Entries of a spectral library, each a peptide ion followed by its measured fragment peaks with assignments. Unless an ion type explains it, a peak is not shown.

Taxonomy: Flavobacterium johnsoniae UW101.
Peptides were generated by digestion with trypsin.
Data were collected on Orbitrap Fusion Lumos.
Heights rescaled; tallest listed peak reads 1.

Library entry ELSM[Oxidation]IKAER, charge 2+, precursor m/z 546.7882
	112.086(0.05) "imm. R-NH3"
	175.118(0.46) "y1"
	215.138(1.00) "a2"
	217.063(0.05) "int SM[Oxidation]-H2O"
	225.122(0.14) "b2-H2O"
	235.074(0.07) "int SM[Oxidation]"
	242.185(0.05) "int IK"
	243.133(0.18) "b2"
	304.160(0.10) "y2"
	308.692(0.11) "y5 2+"
	312.154(0.17) "b3-H2O"
	330.165(0.07) "b3"
	350.209(0.09) "y6-CH4SO 2+"
	375.197(0.50) "y3"
	382.209(0.08) "y6 2+"
	393.726(0.55) "y7-CH4SO 2+"
	416.719(0.06) "y7-H2O 2+"
	425.725(0.78) "y7 2+"
	450.267(0.23) "y8-CH4SO 2+"
	459.189(0.17) "b4-H2O"
	477.199(0.06) "b4"
	482.267(0.16) "y8 2+"
	503.292(0.88) "y4"
	514.789(0.85) "precursor-CH4SO 2+"
	537.782(0.73) "precursor-H2O 2+"
	616.375(0.53) "y5"
	699.412(0.26) "y6-CH4SO"
	763.408(0.13) "y6"
	786.443(0.88) "y7-CH4SO"
	850.441(0.63) "y7"
Assignment confidence: almost certain, 99%

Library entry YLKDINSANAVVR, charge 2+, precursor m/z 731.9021
	136.075(0.25) "imm. Y"
	175.118(0.10) "y1"
	242.186(0.10) "int LK"
	244.128(0.09) "int KD"
	249.159(0.48) "a2"
	274.185(0.04) "y2"
	277.154(0.08) "b2"
	357.213(0.09) "int LKD"
	373.255(0.05) "y3"
	444.290(0.06) "y4"
	520.276(0.27) "b4"
	558.331(0.07) "y5"
	585.319(0.06) "y11-NH3 2+"
	593.830(0.54) "y11 2+"
	629.371(0.16) "y6"
	633.360(0.05) "b5"
	716.404(0.28) "y7"
	723.393(0.05) "precursor-NH3 2+"
	813.416(0.06) "y8-NH3"
	830.445(0.75) "y8"
	943.529(0.51) "y9"
	1041.536(0.06) "y10-NH3"
	1058.556(1.00) "y10"
	1169.623(0.06) "y11-NH3"
	1186.651(0.45) "y11"
Assignment confidence: almost certain, 99%

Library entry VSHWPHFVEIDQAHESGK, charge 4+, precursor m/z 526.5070
	291.167(0.38) "y3"
	324.168(0.35) "b3"
	370.172(0.27) "y7-NH3 2+"
	372.683(0.38) "b6 2+"
	420.209(0.34) "y4"
	446.216(0.31) "b7 2+"
	479.983(0.29) "y16 4+"
	480.235(0.34) "y16 4+ isotope"
	492.742(0.29) "y9 2+"
	499.576(0.40) "y13 3+"
	501.740(0.28) "y17 4+"
	501.991(0.59) "y17 4+ isotope"
	510.243(0.30) "b4"
	548.258(0.30) "y10-H2O 2+"
	557.267(1.00) "y5"
	560.272(0.50) "b9 2+"
	606.796(0.19) "y11 2+"
	610.298(0.26) "y6-H2O"
	628.305(0.48) "y6"
	674.330(0.32) "b11 2+"
	871.392(0.68) "y8"
	984.474(0.37) "y9"
	985.472(0.39) "y9 isotope"
	1113.518(0.57) "y10"
	1212.585(0.20) "y11"
Assignment confidence: almost certain, 99%

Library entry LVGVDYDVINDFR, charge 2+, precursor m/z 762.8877
	185.165(0.64) "a2"
	213.160(0.25) "b2"
	270.181(0.21) "b3"
	322.188(1.00) "y2"
	369.250(0.12) "b4"
	551.260(0.11) "y4"
	664.342(0.11) "y5"
	878.440(0.18) "y7"
	1041.504(0.17) "y8"
	1156.531(0.20) "y9"
	1312.617(0.28) "y11"
Assignment confidence: almost certain, 99%